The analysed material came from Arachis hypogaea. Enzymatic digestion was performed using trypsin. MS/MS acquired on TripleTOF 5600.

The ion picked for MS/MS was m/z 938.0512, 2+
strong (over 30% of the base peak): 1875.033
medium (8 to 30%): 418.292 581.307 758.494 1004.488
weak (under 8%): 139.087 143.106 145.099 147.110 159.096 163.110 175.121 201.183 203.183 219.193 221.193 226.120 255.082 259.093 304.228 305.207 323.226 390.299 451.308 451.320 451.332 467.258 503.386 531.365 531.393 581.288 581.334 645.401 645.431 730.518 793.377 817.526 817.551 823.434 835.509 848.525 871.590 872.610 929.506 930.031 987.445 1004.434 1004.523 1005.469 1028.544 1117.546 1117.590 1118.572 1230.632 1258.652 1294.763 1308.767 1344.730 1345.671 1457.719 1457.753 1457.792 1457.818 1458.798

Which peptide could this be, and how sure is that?
1. (+304.21)-ILNIIPNPDGTFTR (near certain)

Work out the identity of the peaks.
{"y1": 175.121, "a1": 390.299, "b1": 418.292, "a2": 503.386, "y5": 581.307, "b3": 645.431, "b4": 758.494, "y7": 793.377, "b5": 871.590, "precursor-NH3^2": 929.506, "y9-NH3": 987.445, "y9": 1004.488, "y10": 1117.546, "y11": 1230.632, "b9": 1294.763, "y13": 1457.792}

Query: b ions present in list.
b1, b3, b4, b5 and b9.

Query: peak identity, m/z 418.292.
m/z 418.292 is assigned as b1, that is, the first residue (I), charge 1+.

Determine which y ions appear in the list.
y1, y5, y7, y9, y10, y11 and y13.